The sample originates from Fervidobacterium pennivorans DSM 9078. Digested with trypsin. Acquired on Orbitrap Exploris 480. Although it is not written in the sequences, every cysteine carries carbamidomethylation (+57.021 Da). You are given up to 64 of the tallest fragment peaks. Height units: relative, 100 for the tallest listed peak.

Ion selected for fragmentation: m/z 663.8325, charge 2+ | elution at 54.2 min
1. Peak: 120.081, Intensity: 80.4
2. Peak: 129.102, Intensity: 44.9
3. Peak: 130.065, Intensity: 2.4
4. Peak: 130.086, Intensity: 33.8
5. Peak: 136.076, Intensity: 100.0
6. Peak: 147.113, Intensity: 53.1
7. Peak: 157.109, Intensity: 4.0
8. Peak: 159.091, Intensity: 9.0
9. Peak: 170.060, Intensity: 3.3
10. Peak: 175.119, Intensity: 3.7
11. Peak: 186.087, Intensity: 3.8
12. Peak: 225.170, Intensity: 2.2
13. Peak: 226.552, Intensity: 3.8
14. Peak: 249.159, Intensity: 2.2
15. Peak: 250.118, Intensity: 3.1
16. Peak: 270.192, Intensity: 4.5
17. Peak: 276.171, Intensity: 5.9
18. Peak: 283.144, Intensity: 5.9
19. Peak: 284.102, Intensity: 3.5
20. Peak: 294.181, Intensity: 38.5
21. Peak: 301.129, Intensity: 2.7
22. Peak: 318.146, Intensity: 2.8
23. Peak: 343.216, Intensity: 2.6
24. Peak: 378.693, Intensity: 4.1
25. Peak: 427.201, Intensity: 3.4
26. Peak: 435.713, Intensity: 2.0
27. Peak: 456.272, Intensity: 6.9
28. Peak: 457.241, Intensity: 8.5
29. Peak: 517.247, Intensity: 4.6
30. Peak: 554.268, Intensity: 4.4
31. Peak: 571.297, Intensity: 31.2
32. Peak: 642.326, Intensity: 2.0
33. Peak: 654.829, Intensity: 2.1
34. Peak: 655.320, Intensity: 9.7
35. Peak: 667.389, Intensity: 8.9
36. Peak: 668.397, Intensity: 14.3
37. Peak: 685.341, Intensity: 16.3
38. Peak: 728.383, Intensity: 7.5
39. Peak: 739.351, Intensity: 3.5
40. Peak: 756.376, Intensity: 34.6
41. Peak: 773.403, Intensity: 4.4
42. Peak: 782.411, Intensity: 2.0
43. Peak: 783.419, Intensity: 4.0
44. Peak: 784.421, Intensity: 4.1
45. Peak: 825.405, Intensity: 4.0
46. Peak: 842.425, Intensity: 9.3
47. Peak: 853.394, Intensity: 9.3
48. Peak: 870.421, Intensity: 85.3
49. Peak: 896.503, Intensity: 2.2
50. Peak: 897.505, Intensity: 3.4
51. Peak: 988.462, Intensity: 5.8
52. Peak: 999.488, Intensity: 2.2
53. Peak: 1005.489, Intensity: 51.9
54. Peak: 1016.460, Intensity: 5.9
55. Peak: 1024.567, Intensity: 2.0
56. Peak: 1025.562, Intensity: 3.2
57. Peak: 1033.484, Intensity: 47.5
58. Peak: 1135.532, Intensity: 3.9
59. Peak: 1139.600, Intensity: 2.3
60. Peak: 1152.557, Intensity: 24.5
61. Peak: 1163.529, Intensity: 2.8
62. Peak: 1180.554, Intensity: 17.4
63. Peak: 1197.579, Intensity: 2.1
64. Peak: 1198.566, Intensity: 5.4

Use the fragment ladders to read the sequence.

Precursor m/z = 663.8325, charge = 2+, neutral mass = 1325.650 Da.

y series, reading in from the C-terminus, initial value water plus a proton (19.018):
y1 147.113: +128.095 = K
y2 294.181: +147.068 = F
y3 457.241: +163.060 = Y
y5 642.326: +185.085 = tentatively A + N, or G + Q, order unknown
Delta mass, final y ion to intact peptide (MH+): 684.33 = an unread stretch

b series, read from the N-terminus, beginning at a proton (1.007):
b2 270.192: +269.185 = tentatively L/I + R, order unknown
b3 456.272: +186.080 = W
b4 571.297: +115.025 = D
b5 685.341: +114.044 = N
b6 756.376: +71.035 = A
b7 870.421: +114.045 = N
b8 1033.484: +163.063 = Y
b9 1180.554: +147.070 = F
Interval from the last b ion to the full peptide (MH+ less H2O): 128.09 = K

The steps fix [269.185 Da]WDNANYFK, where a mass stands for residues that they leave open.

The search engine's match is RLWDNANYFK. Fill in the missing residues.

RL accounts for the 269.185 gap (calc. 269.185).
The peptide's calculated mass is 1325.652 Da.

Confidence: near certain
Ion assignments:
m/z 136.076: imm(Y)
m/z 870.421: b7
m/z 120.081: imm(F)
m/z 147.113: y1
m/z 1005.489: a8
m/z 1033.484: b8
m/z 129.102: y1-H2O
m/z 294.181: y2
m/z 756.376: b6
m/z 130.086: y1-NH3
m/z 571.297: b4
m/z 1152.557: a9
m/z 1180.554: b9
m/z 685.341: b5
m/z 655.320: parent-NH3++
m/z 853.394: b7-NH3
m/z 842.425: a7
m/z 159.091: imm(W)
m/z 457.241: y3
m/z 728.383: a6
m/z 456.272: b3
m/z 1016.460: b8-NH3
m/z 276.171: y2-H2O
m/z 517.247: b8++
m/z 270.192: b2
m/z 554.268: b4-NH3
m/z 378.693: b6++
m/z 186.087: NA internal
m/z 739.351: b6-NH3
m/z 427.201: b7-NH3++
m/z 1163.529: b9-NH3
m/z 654.829: parent-H2O++
m/z 642.326: y5
m/z 435.713: b7++